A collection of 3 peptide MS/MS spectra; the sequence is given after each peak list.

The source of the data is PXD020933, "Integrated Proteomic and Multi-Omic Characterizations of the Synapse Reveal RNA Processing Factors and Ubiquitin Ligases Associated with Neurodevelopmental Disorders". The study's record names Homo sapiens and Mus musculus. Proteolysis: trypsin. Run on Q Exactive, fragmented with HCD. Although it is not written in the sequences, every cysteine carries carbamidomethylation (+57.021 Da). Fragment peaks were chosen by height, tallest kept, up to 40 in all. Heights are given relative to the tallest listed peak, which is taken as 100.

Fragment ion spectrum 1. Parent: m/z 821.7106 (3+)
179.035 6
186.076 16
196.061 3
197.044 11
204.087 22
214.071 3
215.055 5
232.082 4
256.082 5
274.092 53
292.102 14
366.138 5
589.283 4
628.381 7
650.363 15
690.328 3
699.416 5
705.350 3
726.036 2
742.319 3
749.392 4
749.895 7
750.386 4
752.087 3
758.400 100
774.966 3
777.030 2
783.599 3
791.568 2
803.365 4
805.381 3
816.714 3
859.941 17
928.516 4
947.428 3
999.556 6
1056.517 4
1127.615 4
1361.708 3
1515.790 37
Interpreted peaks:
  758.400 Y0(2+)
  274.092 oxonium NeuAc-H2O
  1515.790 Y0
  204.087 oxonium HexNAc
  859.941 Y1(2+)
  186.076 oxonium HexNAc-H2O
  292.102 oxonium NeuAc
  628.381 y5
  999.556 y9
  366.138 oxonium HexHexNAc
  699.416 y6
  1127.615 y10
  928.516 y8
  1361.708 y12
Peptide call: GPSFQATQAPRVEK with O-linked sugar of composition HexNAc1Hex1NeuAc2 (+947.323 Da); the site is not settled, 0.90

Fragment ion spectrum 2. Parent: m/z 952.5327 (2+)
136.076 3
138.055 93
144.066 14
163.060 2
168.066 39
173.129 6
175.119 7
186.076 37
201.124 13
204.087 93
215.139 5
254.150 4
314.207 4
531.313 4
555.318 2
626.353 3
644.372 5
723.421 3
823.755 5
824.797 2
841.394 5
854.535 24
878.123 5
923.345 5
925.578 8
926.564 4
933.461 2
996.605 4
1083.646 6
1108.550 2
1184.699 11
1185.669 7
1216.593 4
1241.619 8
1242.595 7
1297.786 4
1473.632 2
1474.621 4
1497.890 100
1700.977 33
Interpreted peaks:
  1497.890 Y0
  204.087 oxonium HexNAc
  138.055 oxonium HexNAc fragment
  168.066 oxonium HexNAc-2H2O
  186.076 oxonium HexNAc-H2O
  1700.977 Y1
  854.535 y8
  144.066 oxonium HexNAc fragment
  201.124 b2
  1184.699 y12
  925.578 y9
  1083.646 y11
  173.129 a2
  644.372 b7
  215.139 internal-IT
  531.313 y5
  996.605 y10
  1297.786 y13
  314.207 b3
  626.353 b7-18
  555.318 b6-18
Peptide call: SIITSAAPLISSPLK and O-linked sugar of composition HexNAc2 (+406.159 Da), position not fixed by the fragments, 0.90

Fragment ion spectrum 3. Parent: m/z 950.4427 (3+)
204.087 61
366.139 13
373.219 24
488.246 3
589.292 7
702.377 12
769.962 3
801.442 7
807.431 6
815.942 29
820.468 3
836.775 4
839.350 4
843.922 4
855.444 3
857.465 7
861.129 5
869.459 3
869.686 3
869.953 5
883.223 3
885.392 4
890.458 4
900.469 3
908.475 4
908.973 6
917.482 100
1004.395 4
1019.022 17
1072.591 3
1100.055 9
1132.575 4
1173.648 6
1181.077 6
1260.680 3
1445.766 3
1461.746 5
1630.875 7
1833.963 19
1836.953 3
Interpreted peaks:
  917.482 Y1(2+)
  204.087 oxonium HexNAc
  815.942 Y0(2+)
  373.219 y3
  1833.963 Y1
  1019.022 Y2(2+)
  366.139 oxonium HexHexNAc
  702.377 y6
  1100.055 Y3(2+)
  1630.875 Y0
  801.442 y7
  589.292 y5
  1181.077 Y4(2+)
  1173.648 y11
  1072.591 y10
  488.246 y4
  1260.680 y12
  1445.766 y14
Peptide call: GKAN(+1216.42)STGTLVITDPTR at M+2, 0.90